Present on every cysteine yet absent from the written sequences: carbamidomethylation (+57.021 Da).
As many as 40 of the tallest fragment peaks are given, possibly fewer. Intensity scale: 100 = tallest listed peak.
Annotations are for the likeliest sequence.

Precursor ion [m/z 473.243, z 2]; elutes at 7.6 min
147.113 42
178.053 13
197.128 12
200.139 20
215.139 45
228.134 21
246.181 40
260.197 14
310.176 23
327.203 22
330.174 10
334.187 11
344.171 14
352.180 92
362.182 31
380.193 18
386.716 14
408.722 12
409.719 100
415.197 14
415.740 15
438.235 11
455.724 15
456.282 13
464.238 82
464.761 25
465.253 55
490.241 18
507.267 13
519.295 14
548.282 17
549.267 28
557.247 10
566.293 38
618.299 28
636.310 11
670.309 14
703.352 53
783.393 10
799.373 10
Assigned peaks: 352.180 is y5(2+), 464.238 is p-18(2+), 703.352 is y5, 215.139 is a2, 147.113 is y1, 566.293 is y4, 362.182 is b3-18, 618.299 is b5-18, 549.267 is y4-17, 310.176 is y2, 380.193 is b3, 490.241 is b4-18, 548.282 is y4-18, 507.267 is internal-LHQQ, 408.722 is y6(2+), 438.235 is y3, 636.310 is b5, 799.373 is b6, 557.247 is internal-HQQY
Suggested sequence: ELHQQYK 0.99
Monoisotopic mass: 944.4716 Da
Explained intensity: 56%
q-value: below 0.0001
Measured neutral mass: 944.471 Da
Order not shown by the fragments: none

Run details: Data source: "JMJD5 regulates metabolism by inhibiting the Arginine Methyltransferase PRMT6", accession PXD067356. Species in the dataset: Homo sapiens and Mus musculus. PAC digest on HILIC beads (KingFisher) with trypsin; nanoLC on 25 cm Aurora C18 column, 70 min gradient; Orbitrap Fusion Lumos, DIA mode (45 windows). Experimental condition: genotype: JMJD5 catalytically dead mutant. The peptides result from digestion with trypsin. Instrument = Orbitrap Fusion Lumos; fragmentation = HCD.